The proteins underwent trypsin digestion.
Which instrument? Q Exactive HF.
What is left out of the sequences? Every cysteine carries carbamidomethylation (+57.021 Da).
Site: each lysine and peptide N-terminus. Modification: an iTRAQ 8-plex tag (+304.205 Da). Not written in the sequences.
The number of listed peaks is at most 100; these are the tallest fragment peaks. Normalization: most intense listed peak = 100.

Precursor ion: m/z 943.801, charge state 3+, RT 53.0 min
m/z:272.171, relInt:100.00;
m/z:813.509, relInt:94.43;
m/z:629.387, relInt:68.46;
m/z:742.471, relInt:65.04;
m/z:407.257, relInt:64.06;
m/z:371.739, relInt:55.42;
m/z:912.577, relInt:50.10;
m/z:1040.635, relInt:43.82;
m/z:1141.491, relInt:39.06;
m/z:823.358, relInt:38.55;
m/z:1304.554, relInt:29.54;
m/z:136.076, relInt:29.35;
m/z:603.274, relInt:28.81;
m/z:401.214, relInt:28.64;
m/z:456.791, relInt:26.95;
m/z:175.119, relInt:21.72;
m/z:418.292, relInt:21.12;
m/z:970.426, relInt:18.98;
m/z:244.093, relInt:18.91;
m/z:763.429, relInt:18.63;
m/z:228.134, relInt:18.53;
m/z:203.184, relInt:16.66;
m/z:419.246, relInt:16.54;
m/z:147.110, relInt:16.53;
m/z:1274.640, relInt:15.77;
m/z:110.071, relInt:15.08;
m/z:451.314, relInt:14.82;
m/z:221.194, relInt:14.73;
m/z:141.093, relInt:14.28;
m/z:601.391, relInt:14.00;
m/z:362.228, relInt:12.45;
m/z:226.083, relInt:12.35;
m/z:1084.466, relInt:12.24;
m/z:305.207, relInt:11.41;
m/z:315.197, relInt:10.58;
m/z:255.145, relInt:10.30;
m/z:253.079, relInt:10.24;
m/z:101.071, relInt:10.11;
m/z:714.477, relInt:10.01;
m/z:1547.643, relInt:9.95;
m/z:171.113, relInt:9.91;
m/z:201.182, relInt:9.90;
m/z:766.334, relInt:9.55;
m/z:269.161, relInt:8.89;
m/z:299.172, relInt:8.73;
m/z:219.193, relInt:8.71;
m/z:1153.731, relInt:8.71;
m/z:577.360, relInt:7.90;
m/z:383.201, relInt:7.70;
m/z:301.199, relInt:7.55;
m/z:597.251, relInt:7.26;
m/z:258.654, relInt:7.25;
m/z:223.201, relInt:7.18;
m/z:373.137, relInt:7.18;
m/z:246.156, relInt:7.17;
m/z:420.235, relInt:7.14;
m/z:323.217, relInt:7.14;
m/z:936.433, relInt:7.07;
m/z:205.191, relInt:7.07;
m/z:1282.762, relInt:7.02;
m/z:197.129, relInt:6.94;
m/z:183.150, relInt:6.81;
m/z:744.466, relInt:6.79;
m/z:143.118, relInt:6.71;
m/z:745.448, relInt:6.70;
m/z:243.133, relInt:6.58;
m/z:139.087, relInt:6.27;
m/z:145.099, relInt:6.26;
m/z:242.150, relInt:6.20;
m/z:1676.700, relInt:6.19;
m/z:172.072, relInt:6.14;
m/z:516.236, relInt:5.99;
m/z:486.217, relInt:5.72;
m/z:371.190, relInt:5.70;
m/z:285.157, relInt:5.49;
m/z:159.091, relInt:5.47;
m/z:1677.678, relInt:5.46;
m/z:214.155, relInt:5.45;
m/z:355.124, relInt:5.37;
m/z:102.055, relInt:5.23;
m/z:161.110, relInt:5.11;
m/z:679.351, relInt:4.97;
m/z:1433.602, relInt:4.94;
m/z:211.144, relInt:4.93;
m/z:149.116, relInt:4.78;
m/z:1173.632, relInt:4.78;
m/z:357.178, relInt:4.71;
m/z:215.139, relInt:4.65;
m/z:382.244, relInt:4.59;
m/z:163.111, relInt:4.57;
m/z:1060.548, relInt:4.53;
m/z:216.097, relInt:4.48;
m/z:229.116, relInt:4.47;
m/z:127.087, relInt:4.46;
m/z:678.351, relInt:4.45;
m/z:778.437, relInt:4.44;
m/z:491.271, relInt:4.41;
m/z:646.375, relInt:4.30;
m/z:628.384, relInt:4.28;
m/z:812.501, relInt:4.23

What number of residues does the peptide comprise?
A total of 23 residues.

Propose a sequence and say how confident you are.
1) GGPIIAVQIENEYGNFGYSDEPR [confident, 99%]

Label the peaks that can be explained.
ion	m/z
y2	272.171
b6	813.509
b4	629.387
b5	742.471
b7	912.577
b8	1040.635
y10	1141.491
y7	823.358
y11	1304.554
imm Y	136.076
y5	603.274
y3	401.214
y1	175.119
y8	970.426
int. EN	244.093
int. VQ	228.134
b1	362.228
int. EN-H2O	226.083
y9	1084.466
y2-NH3	255.145
imm Q	101.071
a5	714.477
y13	1547.643
int. AV	171.113
y6	766.334
int. AVQ	299.172
b9	1153.731
y3-H2O	383.201
int. ENE	373.137
b10	1282.762
int. PI-CO	183.150
int. AV-CO	143.118
int. IE	243.133
int. QI	242.150
y14	1676.700
int. GN	172.072
y4	516.236
int. IENE	486.217
int. QIE	371.190
int. QI-CO	214.155
int. ENE-H2O	355.124
imm E	102.055
y12	1433.602
int. PI	211.144
int. IEN	357.178
int. IE-CO	215.139
int. EN-CO	216.097

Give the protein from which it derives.
Beta-galactosidase (C7M84_012111, A0A3R7PF85), residues 179 to 201.

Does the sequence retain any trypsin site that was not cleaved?
Zero.

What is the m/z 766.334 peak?
The peak at m/z 766.334 is assigned to y6, which represents the last 6 residues (YSDEPR), charge 1+.

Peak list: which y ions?
y1, y2, y3, y4, y5, y6, y7, y8, y9, y10, y11, y12, y13 and y14.